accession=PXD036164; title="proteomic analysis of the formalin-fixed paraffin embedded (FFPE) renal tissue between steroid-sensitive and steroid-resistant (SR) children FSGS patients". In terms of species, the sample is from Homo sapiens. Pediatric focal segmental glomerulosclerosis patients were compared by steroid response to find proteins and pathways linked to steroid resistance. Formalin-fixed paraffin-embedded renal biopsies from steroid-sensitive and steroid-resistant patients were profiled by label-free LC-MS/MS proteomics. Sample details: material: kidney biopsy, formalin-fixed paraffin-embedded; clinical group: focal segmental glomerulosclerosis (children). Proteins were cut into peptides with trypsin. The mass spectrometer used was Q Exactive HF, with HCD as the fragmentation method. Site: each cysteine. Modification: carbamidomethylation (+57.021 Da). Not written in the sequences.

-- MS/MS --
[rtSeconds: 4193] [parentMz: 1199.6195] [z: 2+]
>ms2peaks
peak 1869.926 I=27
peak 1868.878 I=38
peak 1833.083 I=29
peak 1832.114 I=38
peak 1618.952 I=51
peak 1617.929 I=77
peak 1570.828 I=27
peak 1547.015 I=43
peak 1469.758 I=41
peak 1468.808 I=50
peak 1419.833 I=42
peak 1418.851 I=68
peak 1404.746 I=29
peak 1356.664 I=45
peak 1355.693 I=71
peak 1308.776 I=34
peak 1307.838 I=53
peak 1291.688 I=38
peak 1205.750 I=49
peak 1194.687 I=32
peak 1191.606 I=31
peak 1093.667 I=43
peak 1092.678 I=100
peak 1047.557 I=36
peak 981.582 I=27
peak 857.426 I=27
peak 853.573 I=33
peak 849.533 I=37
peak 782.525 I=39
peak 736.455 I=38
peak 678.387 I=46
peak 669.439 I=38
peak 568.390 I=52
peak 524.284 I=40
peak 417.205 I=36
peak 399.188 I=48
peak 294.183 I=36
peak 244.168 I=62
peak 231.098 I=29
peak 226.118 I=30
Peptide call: SVTELNGDIITN[Deamidated]TM[Oxidation]TLGDIVFK - unlikely; SVTELN[Deamidated]GDIITNTM[Oxidation]TLGDIVFK - unlikely
Assignments under the best match: 294.18 (y2 +FK), 678.39 (y6), 1356.66 (y12), 1469.76 (y13 +I), 417.21 (b4), 399.19 (b4-18)